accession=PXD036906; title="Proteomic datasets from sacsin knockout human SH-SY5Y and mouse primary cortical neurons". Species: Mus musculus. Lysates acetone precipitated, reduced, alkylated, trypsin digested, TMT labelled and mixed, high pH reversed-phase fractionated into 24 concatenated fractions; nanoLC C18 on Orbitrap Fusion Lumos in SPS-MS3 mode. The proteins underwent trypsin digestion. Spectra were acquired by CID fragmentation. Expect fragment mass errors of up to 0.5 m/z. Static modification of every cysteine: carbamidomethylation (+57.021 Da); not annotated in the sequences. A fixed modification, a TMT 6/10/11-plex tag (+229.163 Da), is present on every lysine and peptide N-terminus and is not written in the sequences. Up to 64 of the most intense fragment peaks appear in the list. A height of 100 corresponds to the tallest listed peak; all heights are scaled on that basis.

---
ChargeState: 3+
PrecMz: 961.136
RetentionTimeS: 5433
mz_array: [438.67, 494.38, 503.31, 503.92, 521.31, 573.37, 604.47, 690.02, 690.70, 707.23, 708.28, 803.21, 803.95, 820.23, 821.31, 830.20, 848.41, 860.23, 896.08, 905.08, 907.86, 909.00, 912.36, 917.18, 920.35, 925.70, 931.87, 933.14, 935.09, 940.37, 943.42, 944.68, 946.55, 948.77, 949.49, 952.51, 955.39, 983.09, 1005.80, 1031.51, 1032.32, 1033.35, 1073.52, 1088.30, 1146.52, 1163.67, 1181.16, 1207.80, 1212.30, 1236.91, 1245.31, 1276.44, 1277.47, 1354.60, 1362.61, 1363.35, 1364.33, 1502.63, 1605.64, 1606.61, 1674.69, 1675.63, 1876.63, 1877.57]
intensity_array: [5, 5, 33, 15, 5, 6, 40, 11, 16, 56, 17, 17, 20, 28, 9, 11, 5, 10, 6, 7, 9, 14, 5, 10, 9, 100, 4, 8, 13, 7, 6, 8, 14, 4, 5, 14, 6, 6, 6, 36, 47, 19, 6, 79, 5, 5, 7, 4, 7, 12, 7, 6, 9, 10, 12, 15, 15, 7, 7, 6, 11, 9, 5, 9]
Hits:
- YQADIPDMLPEGDSDEREQSK, probability 0.99
Modified residues: only the fixed ones
Elemental formula: C116[13C]8H195N29[15N]2O45S
Share of listed intensity explained: 61%
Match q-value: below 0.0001
Source protein: Metastasis-associated protein MTA3 (Mta3, Q3UII8)
Location: 156-176
Protein's organism: Mus musculus
Measured neutral mass: 2880.386 Da
Identified fragments:
- 925.70: y14++
- 1088.30: y17++
- 707.23: b4
- 1032.32: b7
- 604.47: y8++
- 1031.51: y16++
- 820.23: b5
- 1033.35: b7 iso1
- 803.21: y12++ or b5-NH3
- 708.28: b4 iso1
- 690.70: y10++
- 1674.69: b13
- 860.23: y13++
- 917.18: b6
- 821.31: b5 iso1
- 1675.63: b13 iso1
- 1605.64: y12
- 1181.16: y19++
- 1502.63: b11
- 1276.44: b9
- 1606.61: y12 iso1
- 983.09: y15++
- 438.67: y5++
- 1876.63: b15
- 521.31: b2
- 1163.67: b8